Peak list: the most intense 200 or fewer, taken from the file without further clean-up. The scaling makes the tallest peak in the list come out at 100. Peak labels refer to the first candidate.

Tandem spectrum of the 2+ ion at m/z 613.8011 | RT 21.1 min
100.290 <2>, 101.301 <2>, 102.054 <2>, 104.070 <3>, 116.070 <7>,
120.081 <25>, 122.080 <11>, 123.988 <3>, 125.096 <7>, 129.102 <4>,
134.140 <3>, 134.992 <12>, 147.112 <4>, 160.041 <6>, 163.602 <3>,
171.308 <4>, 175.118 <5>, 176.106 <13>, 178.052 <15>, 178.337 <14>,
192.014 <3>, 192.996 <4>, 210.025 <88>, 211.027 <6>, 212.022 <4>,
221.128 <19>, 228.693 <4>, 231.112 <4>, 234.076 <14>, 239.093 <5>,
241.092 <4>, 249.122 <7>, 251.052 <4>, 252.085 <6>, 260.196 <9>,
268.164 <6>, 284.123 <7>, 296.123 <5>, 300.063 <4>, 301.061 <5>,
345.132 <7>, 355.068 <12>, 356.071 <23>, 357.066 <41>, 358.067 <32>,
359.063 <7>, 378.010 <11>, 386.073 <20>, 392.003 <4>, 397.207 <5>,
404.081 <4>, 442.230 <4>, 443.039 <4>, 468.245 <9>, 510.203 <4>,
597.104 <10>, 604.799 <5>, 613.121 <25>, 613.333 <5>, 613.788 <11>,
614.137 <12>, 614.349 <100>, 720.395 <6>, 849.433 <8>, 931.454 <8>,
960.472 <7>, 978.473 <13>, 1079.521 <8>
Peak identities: 147.112 is y(1) +K, 260.196 is y(2) +L, 720.395 is y(5) +IEW(+31.99), 849.433 is y(6) +E, 978.473 is y(7) +E, 1079.521 is y(8) +T, 249.122 is b(2) +FT, 129.102 is y(1)-H2O, 960.472 is y(7)-H2O, 231.112 is b(2)-H2O, 221.128 is a(2), 604.799 is parent-H2O(2+), 102.054 is E immonium, 120.081 is F immonium
ID: FTEEIEW(+31.99)LK, 70%

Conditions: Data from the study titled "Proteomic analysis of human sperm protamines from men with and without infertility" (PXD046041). Sampled organism(s): Homo sapiens. Sample details: material: sperm; extract: acid-extracted protamines, gel bands of protamine 1 and 2. Peptides were produced with trypsin as the protease. Which instrument? Orbitrap Fusion Lumos.